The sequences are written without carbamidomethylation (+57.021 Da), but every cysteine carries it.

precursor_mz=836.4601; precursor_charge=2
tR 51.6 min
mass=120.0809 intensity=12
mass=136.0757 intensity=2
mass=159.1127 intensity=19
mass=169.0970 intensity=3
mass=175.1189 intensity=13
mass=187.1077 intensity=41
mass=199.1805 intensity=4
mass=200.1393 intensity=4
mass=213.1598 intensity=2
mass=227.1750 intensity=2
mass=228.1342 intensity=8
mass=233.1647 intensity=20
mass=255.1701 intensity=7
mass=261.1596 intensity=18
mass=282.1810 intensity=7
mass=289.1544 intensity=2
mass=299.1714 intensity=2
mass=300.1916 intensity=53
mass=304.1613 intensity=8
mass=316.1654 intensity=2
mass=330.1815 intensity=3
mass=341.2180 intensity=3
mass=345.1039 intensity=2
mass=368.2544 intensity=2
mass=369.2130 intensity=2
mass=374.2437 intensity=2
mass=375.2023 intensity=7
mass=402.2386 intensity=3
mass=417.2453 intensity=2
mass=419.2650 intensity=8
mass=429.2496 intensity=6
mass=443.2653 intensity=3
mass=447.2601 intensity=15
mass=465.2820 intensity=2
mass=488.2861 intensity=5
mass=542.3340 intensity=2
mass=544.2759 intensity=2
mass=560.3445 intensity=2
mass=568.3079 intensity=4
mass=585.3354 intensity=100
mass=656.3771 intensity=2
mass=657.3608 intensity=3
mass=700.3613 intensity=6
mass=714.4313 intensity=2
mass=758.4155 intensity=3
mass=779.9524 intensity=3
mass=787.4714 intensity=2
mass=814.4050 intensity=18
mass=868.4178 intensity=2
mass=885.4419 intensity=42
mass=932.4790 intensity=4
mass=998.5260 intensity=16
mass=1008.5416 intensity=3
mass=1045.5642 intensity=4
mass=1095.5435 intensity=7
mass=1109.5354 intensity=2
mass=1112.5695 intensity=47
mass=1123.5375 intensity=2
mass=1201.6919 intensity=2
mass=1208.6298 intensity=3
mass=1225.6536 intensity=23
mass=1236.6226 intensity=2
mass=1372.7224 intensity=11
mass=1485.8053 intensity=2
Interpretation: TVVFINLANDPAIER
Confidence in the match: 0.75
Other contenders: none of these 0.25
Matched peaks: 120.0809 is F immonium; 169.0970 is PA internal; 175.1189 is y(1)+; 200.1393 is IN-CO internal; 228.1342 is IN internal; 233.1647 is FI-CO internal; 261.1596 is FI internal; 282.1810 is b(3)-H2O+; 299.1714 is NLA internal; 300.1916 is b(3)+; 304.1613 is y(2)+; 341.2180 is INL internal; 375.2023 is FIN internal; 417.2453 is y(3)+; 419.2650 is a(4)+; 429.2496 is b(4)-H2O+; 447.2601 is b(4)+; 488.2861 is y(4)+; 542.3340 is b(5)-H2O+; 560.3445 is b(5)+; 568.3079 is y(5)-NH3+; 585.3354 is y(5)+; 656.3771 is b(6)-H2O+; 657.3608 is b(6)-NH3+; 700.3613 is y(6)+; 787.4714 is b(7)+; 814.4050 is y(7)+; 868.4178 is y(8)-NH3+; 885.4419 is y(8)+; 998.5260 is y(9)+; 1095.5435 is y(10)-NH3+; 1112.5695 is y(10)+; 1208.6298 is y(11)-NH3+; 1225.6536 is y(11)+; 1372.7224 is y(12)+

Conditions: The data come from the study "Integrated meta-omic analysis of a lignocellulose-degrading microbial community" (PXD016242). Proteolysis was carried out with trypsin. MS/MS on Q Exactive, fragmentation by HCD.